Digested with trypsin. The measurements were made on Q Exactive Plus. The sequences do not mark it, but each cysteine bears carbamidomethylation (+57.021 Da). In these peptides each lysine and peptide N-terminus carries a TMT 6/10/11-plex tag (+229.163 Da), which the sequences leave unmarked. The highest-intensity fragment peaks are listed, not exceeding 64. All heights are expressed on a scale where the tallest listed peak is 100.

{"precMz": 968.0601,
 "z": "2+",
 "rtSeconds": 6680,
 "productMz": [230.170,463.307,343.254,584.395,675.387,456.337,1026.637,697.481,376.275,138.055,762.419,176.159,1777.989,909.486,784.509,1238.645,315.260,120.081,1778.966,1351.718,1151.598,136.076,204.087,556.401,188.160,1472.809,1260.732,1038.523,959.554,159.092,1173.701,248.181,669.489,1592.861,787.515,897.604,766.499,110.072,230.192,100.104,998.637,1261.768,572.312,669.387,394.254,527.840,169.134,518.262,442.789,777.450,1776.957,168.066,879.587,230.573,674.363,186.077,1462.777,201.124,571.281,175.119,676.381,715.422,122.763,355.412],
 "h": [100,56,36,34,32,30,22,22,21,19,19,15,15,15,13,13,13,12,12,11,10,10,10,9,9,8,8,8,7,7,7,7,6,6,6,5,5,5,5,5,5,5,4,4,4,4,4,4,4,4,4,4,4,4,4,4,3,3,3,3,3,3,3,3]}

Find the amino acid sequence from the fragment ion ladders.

The precursor is at m/z 968.0601, its charge is 2+, and its neutral mass is 1934.106 Da.

y series from the C-terminal end, starting value H2O + H+ (19.018):
y1 376.275: +357.257 = K(+229.16)
y2 463.307: +87.032 = S
y4 675.387: +212.080 = possibly D + P
y5 762.419: +87.032 = S
y6 909.486: +147.067 = F
y7 1038.523: +129.037 = E
y8 1151.598: +113.075 = L/I
y9 1238.645: +87.047 = S
y10 1351.718: +113.073 = L/I
y12 1592.861: +241.143 = possibly L/I + Q
The last y ion falls 342.25 short of MH+, which corresponds to L/I with the terminal +229.16

The b series goes from the N-terminus, and its starting value is a proton (1.007):
b1 343.254: +342.247 = L/I with the terminal +229.16
b2 456.337: +113.083 = L/I
b3 584.395: +128.058 = Q
b4 697.481: +113.086 = L/I
b5 784.509: +87.028 = S
b6 897.604: +113.095 = L/I
b7 1026.637: +129.033 = E
b8 1173.701: +147.064 = F
b9 1260.732: +87.031 = S
b11 1472.809: +212.077 = possibly D + P
Gap from the last b ion to MH+ - H2O: 444.29 = possibly K(+229.16) + S

Together the steps give LLQLSLEFS(212.077 Da)SK, with each open stretch written as its mass. I and L are not distinguished.

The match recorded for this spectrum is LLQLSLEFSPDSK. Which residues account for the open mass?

212.077 Da is PD, whose residues add up to 212.080.
The peptide's calculated mass is 1934.113 Da.

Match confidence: 99%
Peak annotations:
m/z 376.28: y1
m/z 463.31: y2
m/z 675.39: y4
m/z 762.42: y5
m/z 909.49: y6
m/z 1038.52: y7
m/z 1151.60: y8
m/z 1238.65: y9
m/z 1351.72: y10
m/z 1592.86: y12
m/z 343.25: b1
m/z 456.34: b2
m/z 584.40: b3
m/z 697.48: b4
m/z 784.51: b5
m/z 897.60: b6
m/z 1026.64: b7
m/z 1173.70: b8
m/z 1260.73: b9
m/z 1472.81: b11
m/z 1462.78: y11-NH3
m/z 766.50: b5-H2O
m/z 879.59: b6-H2O
m/z 315.26: a1
m/z 556.40: a3
m/z 669.49: a4
m/z 998.64: a7
m/z 959.55: p-NH3(2+)
m/z 201.12: internal LS
m/z 120.08: imm. F
m/z 230.17: intact tag